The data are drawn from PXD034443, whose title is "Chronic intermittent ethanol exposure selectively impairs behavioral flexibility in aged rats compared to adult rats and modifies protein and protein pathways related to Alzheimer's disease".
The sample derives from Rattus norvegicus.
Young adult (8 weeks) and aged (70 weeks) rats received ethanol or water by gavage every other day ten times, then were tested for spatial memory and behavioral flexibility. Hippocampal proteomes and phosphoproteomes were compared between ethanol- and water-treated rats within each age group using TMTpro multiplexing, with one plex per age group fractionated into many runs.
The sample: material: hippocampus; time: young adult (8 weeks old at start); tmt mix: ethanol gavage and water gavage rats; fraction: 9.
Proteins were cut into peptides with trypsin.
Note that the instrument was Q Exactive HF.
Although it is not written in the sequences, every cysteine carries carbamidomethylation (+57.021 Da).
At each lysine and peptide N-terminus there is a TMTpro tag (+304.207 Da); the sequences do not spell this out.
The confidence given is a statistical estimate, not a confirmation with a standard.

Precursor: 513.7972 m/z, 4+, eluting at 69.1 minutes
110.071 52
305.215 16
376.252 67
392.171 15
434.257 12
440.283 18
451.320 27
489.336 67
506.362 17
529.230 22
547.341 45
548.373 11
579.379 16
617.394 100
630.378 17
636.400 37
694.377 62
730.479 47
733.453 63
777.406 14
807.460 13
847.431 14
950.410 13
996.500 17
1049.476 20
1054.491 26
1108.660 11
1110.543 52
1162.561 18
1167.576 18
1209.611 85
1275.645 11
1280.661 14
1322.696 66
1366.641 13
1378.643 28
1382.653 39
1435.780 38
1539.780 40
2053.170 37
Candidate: AIQCGRHVDIFK
Probability correct: 90%
Mods: only the fixed ones
Calculated monoisotopic mass: 2051.1595 Da
Mass error: +0.1 ppm
Matched intensity: 28%
Bonds covered: 4 of 11
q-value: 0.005
Source protein: Glutamate decarboxylase 1 (Gad1, P18088)
Organism: Rattus norvegicus
Order not shown by the fragments: C4-F11
Explained peaks: y1 at 451.320 | y9 at 1435.780 | b1 at 376.252 | b2 at 489.336 | b3 at 617.394 | Imm-H at 110.071 | tag ion at 305.215
Probably mixed in: ELM[+15.9949]IPGGAK (3+, m/z 513.97): b2 at 547.341 | y3 at 579.379 | y4 at 636.400 | b3 at 694.377 | y5 at 733.453 | b4 at 807.460